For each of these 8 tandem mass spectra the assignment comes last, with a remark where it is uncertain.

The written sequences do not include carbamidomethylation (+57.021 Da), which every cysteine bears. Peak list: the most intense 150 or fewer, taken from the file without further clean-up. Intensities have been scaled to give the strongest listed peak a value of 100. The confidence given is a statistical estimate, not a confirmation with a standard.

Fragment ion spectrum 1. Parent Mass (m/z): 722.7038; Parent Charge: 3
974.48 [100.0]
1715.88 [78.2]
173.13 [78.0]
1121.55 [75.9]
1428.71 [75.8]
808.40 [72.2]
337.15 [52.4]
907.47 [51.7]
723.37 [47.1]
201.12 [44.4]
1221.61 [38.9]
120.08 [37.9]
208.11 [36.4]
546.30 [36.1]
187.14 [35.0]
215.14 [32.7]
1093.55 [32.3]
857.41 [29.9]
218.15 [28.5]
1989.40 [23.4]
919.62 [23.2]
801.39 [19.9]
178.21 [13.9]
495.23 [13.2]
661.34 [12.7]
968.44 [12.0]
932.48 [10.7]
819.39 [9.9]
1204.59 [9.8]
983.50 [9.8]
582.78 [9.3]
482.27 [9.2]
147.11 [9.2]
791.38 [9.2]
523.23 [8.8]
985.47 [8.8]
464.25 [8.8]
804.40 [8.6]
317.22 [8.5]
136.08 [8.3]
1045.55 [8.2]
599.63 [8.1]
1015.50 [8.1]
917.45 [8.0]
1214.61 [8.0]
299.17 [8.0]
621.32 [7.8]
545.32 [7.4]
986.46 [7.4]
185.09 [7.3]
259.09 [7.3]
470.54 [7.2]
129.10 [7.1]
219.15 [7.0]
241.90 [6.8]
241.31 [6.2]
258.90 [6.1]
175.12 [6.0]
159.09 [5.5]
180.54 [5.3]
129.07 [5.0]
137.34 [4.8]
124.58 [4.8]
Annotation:
y9: 974.48
y16: 1715.88
a2: 173.13
y10: 1121.55
b2: 201.12
F immonium: 120.08
y2: 218.15
b8-H2O: 801.39
b9: 932.48
b8: 819.39
y18++: 983.50
PPSSL internal: 482.27
y1: 147.11
y3: 317.22
Y immonium: 136.08
b10: 1045.55
y8: 917.45
y5: 545.32
SP internal: 185.09
EE internal: 259.09
y1-H2O: 129.10
Sequence: TVYSPPSSLLFGNEEEVVAK
Certainty: near certain
Also possible: n/a
Modified residues: none | Bonds covered: 11 of 19 | Species: Trichoplusia ni

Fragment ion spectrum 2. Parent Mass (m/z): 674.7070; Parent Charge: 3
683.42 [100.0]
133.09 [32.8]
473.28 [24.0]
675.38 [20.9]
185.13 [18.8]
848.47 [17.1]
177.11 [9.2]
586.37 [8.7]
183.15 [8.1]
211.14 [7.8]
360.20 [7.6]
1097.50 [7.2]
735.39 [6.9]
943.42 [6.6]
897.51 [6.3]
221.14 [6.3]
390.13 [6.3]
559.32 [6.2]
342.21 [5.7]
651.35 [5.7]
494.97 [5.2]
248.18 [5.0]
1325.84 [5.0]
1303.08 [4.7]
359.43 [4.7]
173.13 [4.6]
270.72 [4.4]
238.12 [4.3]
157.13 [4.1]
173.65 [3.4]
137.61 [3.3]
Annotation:
y7: 683.42
y5: 473.28
b2: 185.13
y6: 586.37
LP-CO internal: 183.15
LP internal: 211.14
y4: 360.20
y9: 897.51
y7++: 342.21
a2: 157.13
Sequence: ALLPLLQESCDVPLLGGAR
Certainty: very likely
Also possible: n/a
Modified residues: only the fixed ones | Bonds covered: 6 of 18 | Species: Trichoplusia ni

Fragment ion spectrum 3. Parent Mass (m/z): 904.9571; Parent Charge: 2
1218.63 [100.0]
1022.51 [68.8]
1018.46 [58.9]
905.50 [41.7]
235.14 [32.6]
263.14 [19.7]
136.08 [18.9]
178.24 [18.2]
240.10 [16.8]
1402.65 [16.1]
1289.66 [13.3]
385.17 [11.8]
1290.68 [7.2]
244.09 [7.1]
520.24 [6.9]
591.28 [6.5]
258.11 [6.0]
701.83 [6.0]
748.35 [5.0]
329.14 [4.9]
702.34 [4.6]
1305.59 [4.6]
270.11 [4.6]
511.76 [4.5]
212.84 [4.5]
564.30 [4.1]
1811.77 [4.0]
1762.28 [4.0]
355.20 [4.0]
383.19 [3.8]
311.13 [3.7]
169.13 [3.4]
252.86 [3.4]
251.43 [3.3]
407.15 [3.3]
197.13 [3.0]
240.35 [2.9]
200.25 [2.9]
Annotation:
y11: 1218.63
y9: 1022.51
a2: 235.14
b2: 263.14
Y immonium: 136.08
EQ-H2O internal: 240.10
y12: 1289.66
PDTA internal: 385.17
b4: 520.24
b5: 591.28
EQ internal: 258.11
EQA internal: 329.14
y9++: 511.76
EQA-H2O internal: 311.13
PV-CO internal: 169.13
PV internal: 197.13
Sequence: YVEQAPVPDTASYIQK
Certainty: very likely
Also possible: n/a
Modified residues: none | Bonds covered: 4 of 15 | Species: Trichoplusia ni

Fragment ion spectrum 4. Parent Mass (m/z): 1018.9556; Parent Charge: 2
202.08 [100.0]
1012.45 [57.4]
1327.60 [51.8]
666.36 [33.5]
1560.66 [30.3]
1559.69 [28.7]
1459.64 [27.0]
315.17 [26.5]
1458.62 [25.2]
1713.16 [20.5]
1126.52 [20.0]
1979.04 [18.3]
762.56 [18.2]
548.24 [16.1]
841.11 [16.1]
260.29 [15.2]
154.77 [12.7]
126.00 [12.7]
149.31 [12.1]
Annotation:
b2: 202.08
y9: 1012.45
y12: 1327.60
y6: 666.36
y14: 1559.69
b3: 315.17
Sequence: SNIYTMSDICADLTGYGR
Certainty: very likely
Also possible: n/a
Modified residues: only the fixed ones | Bonds covered: 6 of 17 | Species: Trichoplusia ni

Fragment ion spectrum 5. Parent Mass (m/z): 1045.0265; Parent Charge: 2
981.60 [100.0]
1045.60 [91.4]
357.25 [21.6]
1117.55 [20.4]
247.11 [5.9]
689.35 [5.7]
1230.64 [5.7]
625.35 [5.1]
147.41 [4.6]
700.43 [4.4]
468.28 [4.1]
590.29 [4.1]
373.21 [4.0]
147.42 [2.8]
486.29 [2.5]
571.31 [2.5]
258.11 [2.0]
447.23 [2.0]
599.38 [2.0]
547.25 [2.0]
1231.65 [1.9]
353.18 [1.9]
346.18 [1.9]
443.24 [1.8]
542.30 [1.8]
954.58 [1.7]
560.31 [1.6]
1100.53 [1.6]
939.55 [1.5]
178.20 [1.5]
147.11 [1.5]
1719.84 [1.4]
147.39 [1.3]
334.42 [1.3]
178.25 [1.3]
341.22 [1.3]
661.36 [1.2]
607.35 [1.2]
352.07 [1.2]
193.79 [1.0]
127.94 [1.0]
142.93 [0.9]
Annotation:
y10: 1117.55
y11: 1230.64
y3: 373.21
y5: 571.31
b2: 258.11
b3-H2O: 353.18
y10-NH3: 1100.53
y1: 147.11
Sequence: EQLQSSSVIPYTNAPTPEK
Certainty: very likely
Also possible: n/a
Modified residues: none | Bonds covered: 6 of 18 | Species: Trichoplusia ni

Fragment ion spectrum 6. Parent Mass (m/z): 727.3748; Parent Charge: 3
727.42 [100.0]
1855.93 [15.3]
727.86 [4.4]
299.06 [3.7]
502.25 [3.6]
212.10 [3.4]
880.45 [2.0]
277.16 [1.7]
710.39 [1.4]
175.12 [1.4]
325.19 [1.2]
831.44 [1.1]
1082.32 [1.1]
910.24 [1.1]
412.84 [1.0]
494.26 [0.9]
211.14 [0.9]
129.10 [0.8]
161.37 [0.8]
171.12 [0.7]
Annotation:
y17: 1855.93
y4: 502.25
PN internal: 212.10
b3: 325.19
b16-NH3++: 831.44
b2: 211.14
y1-H2O: 129.10
Sequence: LPNPPTATTENTIAKEPEEK
Certainty: toss-up
Also possible: n/a

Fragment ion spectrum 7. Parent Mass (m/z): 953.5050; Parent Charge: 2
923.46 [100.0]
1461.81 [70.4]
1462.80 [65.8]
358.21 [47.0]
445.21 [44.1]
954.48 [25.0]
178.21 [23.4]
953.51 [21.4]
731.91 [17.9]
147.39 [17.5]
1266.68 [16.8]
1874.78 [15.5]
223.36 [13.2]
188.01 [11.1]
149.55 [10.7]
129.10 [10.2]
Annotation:
y8: 923.46
y13: 1461.81
y3: 358.21
b5: 445.21
y1-H2O: 129.10
Sequence: SATNAPVTLKPQNPEPNK
Certainty: toss-up
Also possible: n/a

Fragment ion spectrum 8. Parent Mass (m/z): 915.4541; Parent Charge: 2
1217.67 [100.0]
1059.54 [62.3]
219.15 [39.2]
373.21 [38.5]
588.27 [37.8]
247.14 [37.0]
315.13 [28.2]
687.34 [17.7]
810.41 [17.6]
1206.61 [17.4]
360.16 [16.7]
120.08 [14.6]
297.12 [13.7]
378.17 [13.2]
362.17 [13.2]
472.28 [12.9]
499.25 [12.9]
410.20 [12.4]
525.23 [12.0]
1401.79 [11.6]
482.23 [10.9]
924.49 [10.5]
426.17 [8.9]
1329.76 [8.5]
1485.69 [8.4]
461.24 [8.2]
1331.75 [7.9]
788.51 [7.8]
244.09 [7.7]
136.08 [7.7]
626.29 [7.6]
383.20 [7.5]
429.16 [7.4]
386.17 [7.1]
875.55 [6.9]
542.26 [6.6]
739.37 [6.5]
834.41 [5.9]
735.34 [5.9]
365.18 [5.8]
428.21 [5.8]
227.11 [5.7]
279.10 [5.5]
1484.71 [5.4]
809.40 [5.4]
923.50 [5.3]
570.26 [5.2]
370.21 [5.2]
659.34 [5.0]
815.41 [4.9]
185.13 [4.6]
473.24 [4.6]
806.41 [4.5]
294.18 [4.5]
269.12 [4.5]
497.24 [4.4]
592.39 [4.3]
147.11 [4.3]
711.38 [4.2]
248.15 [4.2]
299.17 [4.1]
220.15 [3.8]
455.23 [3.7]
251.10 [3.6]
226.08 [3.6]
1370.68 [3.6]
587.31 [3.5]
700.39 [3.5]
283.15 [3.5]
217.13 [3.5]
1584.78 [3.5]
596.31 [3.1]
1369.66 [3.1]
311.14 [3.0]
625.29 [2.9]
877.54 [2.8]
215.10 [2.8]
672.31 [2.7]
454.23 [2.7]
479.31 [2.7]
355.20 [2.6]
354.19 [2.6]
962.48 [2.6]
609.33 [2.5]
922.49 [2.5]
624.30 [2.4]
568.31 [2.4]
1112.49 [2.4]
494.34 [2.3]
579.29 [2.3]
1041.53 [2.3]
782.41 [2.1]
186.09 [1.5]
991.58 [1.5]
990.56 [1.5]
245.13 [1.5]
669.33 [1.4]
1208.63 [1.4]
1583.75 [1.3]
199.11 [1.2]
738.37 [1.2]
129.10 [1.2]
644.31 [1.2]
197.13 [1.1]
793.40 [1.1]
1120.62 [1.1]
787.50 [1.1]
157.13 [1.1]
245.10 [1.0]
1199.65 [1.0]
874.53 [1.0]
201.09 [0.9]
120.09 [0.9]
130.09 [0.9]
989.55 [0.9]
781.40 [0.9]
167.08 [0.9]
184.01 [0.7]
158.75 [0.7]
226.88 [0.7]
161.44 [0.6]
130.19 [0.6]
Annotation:
y9: 1059.54
a2: 219.15
y3: 373.21
PFDLD internal: 588.27
b2: 247.14
PFDLDV internal: 687.34
y10: 1206.61
PFD internal: 360.16
F immonium: 120.08
VDY internal: 378.17
FVD internal: 362.17
y4: 472.28
FVDY internal: 525.23
DYF internal: 426.17
b4: 461.24
Y immonium: 136.08
y12: 1484.71
y7: 815.41
PFDL internal: 473.24
y1: 147.11
b2 isotope: 248.15
a2 isotope: 220.15
y5: 587.31
y6: 700.39
a5: 596.31
y11: 1369.66
y3-H2O: 355.20
y8: 962.48
b5: 624.30
b9-H2O: 1112.49
y9-H2O: 1041.53
y13: 1583.75
y1-H2O: 129.10
y1-NH3: 130.09
Sequence: VFVDYFPFDLDVPEK
Certainty: near certain
Also possible: n/a
Modified residues: none | Bonds covered: 12 of 14 | Species: Trichoplusia ni

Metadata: The study's record names Spodoptera frugiperda and Trichoplusia ni. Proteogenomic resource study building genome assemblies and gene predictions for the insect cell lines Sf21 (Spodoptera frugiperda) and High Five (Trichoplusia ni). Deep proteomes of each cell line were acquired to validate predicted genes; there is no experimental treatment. Protease: trypsin. Processing: isotope clusters collapsed and converted to charge 1; other peaks left as measured.